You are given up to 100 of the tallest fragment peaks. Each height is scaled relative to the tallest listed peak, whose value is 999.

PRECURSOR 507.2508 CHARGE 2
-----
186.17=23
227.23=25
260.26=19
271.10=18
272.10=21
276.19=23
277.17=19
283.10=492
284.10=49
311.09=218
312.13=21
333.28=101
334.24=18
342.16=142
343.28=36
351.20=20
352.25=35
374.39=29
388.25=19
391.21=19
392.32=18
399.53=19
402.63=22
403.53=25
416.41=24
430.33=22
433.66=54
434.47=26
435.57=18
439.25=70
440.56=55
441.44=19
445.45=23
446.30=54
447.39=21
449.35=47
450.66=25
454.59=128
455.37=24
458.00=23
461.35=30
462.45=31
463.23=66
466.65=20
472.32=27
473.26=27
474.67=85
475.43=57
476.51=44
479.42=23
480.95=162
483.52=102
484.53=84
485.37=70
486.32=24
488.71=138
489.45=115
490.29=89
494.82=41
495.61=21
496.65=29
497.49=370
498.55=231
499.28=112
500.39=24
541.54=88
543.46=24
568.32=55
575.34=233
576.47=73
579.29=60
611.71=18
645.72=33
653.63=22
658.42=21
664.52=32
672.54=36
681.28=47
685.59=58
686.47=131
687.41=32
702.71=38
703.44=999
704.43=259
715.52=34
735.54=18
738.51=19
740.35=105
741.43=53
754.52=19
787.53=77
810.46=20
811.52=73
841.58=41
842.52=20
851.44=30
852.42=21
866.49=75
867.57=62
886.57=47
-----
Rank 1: FYQEIGEK [near certain]
Mods: none
Calculated monoisotopic mass: 1012.4866 Da
Intensity explained: 41%
Cleavages seen: 6 of 7
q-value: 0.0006
Source protein: Glucose starvation-inducible protein B (gsiB, P26907)
Species: Bacillus subtilis
Termini: one end was not made by the enzyme
Ion assignments: [(276.19, "y2"), (333.28, "y3"), (446.30, "y4"), (575.34, "y5"), (703.44, "y6"), (866.49, "y7"), (311.09, "b2"), (439.25, "b3"), (568.32, "b4"), (681.28, "b5"), (686.47, "y6-NH3"), (283.10, "a2"), (447.39, "y4 isotope"), (576.47, "y5 isotope"), (687.41, "y6-NH3 isotope"), (704.43, "y6 isotope")]

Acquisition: Sample from Bacillus subtilis subsp. subtilis str. 168. Conditions of this sample: strain: 168 trp+; material: cells (intracellular proteins); extract: Lys-C digest; method: LTQ Orbitrap Elite, CID. Method used for fragmentation: CID. Fragments were measured at unit resolution, so match them within 0.5 m/z.